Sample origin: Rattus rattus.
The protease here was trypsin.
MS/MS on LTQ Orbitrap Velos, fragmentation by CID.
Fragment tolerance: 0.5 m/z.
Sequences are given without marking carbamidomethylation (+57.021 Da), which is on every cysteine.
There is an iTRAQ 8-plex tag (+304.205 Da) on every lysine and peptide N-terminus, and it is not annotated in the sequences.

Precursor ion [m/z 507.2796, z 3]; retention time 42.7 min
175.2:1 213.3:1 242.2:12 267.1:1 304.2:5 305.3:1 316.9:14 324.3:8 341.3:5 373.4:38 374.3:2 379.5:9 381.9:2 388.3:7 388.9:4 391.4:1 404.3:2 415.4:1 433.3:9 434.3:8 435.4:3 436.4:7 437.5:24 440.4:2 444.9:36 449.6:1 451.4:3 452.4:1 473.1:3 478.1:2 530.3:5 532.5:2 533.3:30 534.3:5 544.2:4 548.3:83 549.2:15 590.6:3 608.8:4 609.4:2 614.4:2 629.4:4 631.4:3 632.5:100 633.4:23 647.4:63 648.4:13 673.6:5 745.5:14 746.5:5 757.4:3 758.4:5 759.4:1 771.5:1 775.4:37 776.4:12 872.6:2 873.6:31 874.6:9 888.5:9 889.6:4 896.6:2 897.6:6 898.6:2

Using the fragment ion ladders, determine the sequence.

Taking the precursor at m/z 507.2796 with its charge of 3+, we get a neutral mass of 1518.817 Da.

y ions in order from the C-terminus, measured from water plus a proton (19.018):
y2 304.2: +285.2 = possibly E + R, or V + W (order not shown)
y3 433.3: +129.1 = E
y4 548.3: +115.0 = D
y5 647.4: +99.1 = V
y6 775.4: +128.0 = Q
y7 888.5: +113.1 = L/I
Last y ion to whole peptide (MH+): 631.3 = a stretch that the mass alone does not identify

The b ions, taken from the N-terminus, build up from a proton (1.007):
b1 434.3: +433.3 = E with the terminal +304.21
b2 533.3: +99.0 = V
b3 632.5: +99.2 = V
b4 745.5: +113.0 = L/I
b5 873.6: +128.1 = Q

So far the sequence reads EVVLQVDE[285.2 Da], with masses in place of the unread parts. L = Leu or Ile.

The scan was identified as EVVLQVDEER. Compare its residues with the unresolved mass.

ER weighs 285.144, for the gap of 285.2.
Calculated mass 1518.820 Da; observed 1518.817 Da.

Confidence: secure, 99%
What each peak is: 304.2 -> y2; 316.9 -> b3++; 324.3 -> y5++; 373.4 -> b4++; 379.5 -> y6-H2O++; 388.3 -> y6++; 433.3 -> y3; 434.3 -> b1; 435.4 -> b1 isotope; 437.5 -> b5++; 444.9 -> y7++; 530.3 -> y4-H2O; 533.3 -> b2; 534.3 -> b2 isotope; 548.3 -> y4; 549.2 -> y4 isotope; 629.4 -> y5-H2O; 632.5 -> b3; 633.4 -> b3 isotope; 647.4 -> y5; 648.4 -> y5 isotope; 673.6 -> b9++; 745.5 -> b4; 746.5 -> b4 isotope; 757.4 -> y6-H2O; 758.4 -> y6-NH3; 759.4 -> y6-NH3 isotope; 775.4 -> y6; 776.4 -> y6 isotope; 873.6 -> b5; 874.6 -> b5 isotope; 888.5 -> y7; 889.6 -> y7 isotope